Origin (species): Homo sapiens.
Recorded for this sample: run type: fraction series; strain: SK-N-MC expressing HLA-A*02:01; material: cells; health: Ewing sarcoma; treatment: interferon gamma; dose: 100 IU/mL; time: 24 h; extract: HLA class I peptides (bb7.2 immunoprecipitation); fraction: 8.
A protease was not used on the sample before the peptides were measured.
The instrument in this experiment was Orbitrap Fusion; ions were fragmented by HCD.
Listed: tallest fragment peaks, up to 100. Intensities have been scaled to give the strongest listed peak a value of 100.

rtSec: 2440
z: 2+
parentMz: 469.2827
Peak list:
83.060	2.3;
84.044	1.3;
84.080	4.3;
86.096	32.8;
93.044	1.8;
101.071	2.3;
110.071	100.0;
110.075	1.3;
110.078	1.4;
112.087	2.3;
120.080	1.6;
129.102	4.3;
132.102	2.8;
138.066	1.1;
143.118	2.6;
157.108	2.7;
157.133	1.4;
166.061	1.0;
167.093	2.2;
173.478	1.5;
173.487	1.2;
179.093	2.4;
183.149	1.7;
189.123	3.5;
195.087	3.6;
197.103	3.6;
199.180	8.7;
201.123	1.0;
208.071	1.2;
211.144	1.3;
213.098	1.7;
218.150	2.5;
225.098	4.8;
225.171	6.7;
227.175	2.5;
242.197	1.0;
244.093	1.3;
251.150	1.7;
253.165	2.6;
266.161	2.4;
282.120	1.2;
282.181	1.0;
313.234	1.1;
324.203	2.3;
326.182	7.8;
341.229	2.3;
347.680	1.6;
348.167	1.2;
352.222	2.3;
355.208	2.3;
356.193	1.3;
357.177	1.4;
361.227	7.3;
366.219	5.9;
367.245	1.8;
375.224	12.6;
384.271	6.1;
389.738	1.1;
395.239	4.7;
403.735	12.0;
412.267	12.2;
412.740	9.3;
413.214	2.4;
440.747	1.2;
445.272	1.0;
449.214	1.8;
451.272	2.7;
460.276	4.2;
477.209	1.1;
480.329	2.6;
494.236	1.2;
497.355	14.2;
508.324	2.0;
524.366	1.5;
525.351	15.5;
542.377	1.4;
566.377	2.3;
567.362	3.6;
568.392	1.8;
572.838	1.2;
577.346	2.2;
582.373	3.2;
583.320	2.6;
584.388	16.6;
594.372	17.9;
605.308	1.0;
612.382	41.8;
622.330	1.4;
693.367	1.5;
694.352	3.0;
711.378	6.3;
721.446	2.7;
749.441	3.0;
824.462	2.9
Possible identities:
* RLAAISHGL (0.99)
Modifications: none
Theoretical neutral mass: 936.5505 Da
Precursor mass error: +0.4 ppm
Share of listed intensity explained: 71%
Bonds covered: 6 of 8
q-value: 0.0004
Source protein: EvC complex member EVC (EVC, P57679)
Residues: 396-404
Stretches of unproven order: R1-A3
Explained peaks: 86.10 imm(L/I), 110.07 imm(H), 112.09 imm(R-NH3), 132.10 y1, 167.09 int(HG-CO), 189.12 y2, 195.09 int(HG), 197.10 int(SH-CO), 201.12 int(IS), 225.10 int(SH), 242.20 a2, 253.17 b2-NH3, 282.12 int(SHG), 313.23 a3, 324.20 b3-NH3, 326.18 y3, 341.23 b3, 366.22 b7-H2O 2+, 375.22 b7 2+, 384.27 a4, 395.24 b4-NH3, 403.74 b8 2+, 412.27 b4, 413.21 y4, 460.28 precursor-H2O 2+, 497.36 a5, 508.32 b5-NH3, 525.35 b5, 584.39 a6, 594.37 b6-H2O, 612.38 b6, 721.45 a7, 749.44 b7